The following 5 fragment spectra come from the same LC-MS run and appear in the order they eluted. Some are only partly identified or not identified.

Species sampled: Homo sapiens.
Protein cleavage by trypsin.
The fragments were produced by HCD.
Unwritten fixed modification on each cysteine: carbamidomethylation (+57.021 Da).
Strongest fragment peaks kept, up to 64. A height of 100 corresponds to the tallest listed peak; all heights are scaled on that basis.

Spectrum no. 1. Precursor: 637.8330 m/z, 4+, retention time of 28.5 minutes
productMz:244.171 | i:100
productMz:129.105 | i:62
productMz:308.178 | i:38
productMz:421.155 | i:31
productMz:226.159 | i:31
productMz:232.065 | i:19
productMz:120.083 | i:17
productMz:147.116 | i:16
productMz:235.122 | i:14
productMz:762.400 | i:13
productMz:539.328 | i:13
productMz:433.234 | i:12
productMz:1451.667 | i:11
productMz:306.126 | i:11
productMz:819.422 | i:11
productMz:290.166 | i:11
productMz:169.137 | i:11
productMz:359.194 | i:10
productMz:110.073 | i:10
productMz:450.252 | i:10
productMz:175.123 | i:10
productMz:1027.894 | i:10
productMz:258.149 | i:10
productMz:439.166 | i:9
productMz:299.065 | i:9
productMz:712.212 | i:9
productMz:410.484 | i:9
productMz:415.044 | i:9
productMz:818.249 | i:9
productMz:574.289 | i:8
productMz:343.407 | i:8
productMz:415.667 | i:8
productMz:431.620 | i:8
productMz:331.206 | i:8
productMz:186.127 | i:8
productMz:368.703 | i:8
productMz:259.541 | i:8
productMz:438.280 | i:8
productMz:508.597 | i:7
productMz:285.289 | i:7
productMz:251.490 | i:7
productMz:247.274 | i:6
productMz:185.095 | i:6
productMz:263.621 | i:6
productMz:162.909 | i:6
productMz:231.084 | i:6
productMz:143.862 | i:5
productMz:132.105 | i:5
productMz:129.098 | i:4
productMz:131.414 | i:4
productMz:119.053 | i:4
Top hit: RSSFIIYDIMNELM[Oxidation]GKRFSPK
Est. probability: 35%
Runners-up: RSSFIIYDIM[Oxidation]NELMGKRFSPK (20%); anything else (45%)
The site of the modification is ambiguous.
Peak assignments (best match): Imm-F 120.083 | y1 147.116 | b5-NH3 574.289

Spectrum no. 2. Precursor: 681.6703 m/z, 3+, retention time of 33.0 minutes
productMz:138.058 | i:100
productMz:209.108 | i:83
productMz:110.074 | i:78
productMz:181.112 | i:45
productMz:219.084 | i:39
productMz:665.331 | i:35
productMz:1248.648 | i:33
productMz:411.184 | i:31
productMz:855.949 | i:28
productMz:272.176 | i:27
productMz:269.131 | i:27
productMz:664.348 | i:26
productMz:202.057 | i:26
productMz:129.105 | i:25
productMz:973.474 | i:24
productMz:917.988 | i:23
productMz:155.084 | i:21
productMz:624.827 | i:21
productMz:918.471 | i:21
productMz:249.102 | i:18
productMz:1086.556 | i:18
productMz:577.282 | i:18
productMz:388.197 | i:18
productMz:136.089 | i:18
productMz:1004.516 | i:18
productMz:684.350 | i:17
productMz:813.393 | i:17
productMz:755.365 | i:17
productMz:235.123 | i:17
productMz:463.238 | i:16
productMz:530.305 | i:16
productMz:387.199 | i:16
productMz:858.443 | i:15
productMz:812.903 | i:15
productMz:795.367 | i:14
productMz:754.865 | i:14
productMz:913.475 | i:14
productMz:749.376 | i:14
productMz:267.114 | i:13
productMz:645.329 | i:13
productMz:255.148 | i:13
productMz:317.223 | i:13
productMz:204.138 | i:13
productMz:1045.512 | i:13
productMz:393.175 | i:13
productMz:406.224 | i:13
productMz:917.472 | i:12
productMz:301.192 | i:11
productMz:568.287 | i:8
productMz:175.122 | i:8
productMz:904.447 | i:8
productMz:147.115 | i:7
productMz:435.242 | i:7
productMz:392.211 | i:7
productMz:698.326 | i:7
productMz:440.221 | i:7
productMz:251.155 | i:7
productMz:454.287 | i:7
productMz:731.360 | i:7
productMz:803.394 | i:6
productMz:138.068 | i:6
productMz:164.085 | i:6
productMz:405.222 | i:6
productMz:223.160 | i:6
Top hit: HAPINSAQHLDNVDQTGPK selected as M+1
Est. probability: 70%
Runners-up: HAPIN[Deamidated]SAQHLDNVDQTGPK (15%); HAPINSAQ[Deamidated]HLDNVDQTGPK (5%)
Organism: Homo sapiens
Peak assignments (best match): b2 209.108 | Imm-H 110.074 | a2 181.112 | y1-H2O 129.105 | y9 973.474 | y10 1086.556 | y5 530.305 | y8 858.443 | y6 645.329 | y17++ 917.472 | y3 301.192 | y1 147.115 | y15-H2O++ 803.394

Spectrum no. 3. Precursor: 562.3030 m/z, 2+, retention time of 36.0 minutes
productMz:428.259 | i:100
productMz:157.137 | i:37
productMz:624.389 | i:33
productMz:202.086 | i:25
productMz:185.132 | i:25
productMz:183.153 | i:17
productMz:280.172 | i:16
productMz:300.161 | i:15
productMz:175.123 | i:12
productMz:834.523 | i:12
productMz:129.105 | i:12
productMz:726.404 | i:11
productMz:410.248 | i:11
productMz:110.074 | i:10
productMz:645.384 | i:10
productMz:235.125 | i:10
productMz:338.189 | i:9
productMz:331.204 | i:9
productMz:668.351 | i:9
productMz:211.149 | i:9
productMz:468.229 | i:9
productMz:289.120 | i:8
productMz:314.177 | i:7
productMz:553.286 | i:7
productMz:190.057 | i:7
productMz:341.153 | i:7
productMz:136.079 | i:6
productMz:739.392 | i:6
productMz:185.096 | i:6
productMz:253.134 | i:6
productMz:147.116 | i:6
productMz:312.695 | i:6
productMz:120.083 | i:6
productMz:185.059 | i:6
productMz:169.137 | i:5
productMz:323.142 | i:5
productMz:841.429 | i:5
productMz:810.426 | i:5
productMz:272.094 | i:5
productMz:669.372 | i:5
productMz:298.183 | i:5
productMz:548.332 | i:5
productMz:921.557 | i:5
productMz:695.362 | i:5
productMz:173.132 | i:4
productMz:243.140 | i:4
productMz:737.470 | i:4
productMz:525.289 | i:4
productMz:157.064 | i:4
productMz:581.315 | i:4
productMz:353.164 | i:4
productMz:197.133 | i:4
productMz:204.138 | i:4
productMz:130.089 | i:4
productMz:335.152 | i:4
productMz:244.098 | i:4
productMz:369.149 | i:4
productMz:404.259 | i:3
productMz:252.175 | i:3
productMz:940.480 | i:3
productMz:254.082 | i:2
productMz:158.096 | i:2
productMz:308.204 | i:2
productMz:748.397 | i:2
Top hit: SN[Deamidated]SPLPVPPSK
Est. probability: 50%
Runners-up: SNSPLPVPPSK selected as M+1 (40%)
Either deamidation, or the instrument picked a heavier isotope.
Organism: Homo sapiens
Peak assignments (best match): y8 834.523 | y3-NH3 314.177 | y6++ 312.695 | b2-H2O 185.059 | y9 921.557 | y7 737.470 | y1-NH3 130.089

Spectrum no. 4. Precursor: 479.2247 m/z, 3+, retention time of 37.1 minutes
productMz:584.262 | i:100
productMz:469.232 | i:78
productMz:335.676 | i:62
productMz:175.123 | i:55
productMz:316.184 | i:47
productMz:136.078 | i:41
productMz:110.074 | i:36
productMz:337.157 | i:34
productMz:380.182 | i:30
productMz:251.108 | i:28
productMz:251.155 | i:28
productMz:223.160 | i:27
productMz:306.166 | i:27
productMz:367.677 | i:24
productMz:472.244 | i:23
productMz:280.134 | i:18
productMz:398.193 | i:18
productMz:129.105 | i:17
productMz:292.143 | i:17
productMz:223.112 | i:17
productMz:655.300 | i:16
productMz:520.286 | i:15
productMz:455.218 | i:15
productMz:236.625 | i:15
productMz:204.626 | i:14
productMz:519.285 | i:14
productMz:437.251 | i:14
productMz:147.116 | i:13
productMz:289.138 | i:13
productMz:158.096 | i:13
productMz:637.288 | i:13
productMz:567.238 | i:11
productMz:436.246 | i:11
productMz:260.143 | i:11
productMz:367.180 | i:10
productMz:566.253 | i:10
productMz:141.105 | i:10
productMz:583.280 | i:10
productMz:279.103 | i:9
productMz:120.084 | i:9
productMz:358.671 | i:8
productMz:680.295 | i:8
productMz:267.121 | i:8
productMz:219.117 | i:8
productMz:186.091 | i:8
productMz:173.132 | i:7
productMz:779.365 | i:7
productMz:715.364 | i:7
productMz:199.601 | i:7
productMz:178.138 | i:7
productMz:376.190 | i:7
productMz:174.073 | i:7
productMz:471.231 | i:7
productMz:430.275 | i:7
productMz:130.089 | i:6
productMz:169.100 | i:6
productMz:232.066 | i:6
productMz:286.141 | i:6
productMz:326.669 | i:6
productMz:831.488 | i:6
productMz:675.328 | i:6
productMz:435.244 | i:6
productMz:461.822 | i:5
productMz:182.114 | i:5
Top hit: HIMGQNVADYMR selected as M+1
Est. probability: 45%
Runners-up: HIMGQN[Deamidated]VADYMR (10%); anything else (45%)
Either deamidation, or the instrument picked a heavier isotope.
Peak assignments (best match): Imm-Y 136.078 | Imm-H 110.074 | a2 223.160 | y5 655.300 | y2-NH3 289.138 | y5-H2O 637.288

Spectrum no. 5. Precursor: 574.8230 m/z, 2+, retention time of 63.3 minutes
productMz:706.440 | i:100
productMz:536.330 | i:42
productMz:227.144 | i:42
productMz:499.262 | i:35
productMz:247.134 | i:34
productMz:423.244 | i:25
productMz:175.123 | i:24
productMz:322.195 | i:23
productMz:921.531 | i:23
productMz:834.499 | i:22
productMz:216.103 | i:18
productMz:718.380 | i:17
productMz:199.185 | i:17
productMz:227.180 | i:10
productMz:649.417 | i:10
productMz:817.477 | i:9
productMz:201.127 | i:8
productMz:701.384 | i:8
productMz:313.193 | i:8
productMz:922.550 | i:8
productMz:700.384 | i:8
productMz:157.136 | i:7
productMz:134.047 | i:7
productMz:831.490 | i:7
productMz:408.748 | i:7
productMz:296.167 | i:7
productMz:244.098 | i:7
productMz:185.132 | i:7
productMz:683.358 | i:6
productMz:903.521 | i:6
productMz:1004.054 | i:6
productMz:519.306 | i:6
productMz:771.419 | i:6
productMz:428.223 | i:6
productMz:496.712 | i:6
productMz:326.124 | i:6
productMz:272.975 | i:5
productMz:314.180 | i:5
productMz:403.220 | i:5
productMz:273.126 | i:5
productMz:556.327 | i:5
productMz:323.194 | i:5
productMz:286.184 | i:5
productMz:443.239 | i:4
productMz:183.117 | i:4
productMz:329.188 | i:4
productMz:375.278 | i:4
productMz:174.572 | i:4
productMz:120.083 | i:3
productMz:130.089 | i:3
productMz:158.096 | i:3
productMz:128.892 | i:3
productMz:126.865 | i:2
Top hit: [Carbamyl]-ALSQGLLTFR
Est. probability: 90%
Theoretical neutral mass: 1147.6350 Da; Order not shown by the fragments: A1-L2, Q4-L6, L7-R10
Peak assignments: y4 536.330 | y8 921.531 | y7 834.499 | y7-H2O++ 408.748 | y8-H2O 903.521 | Imm-F 120.083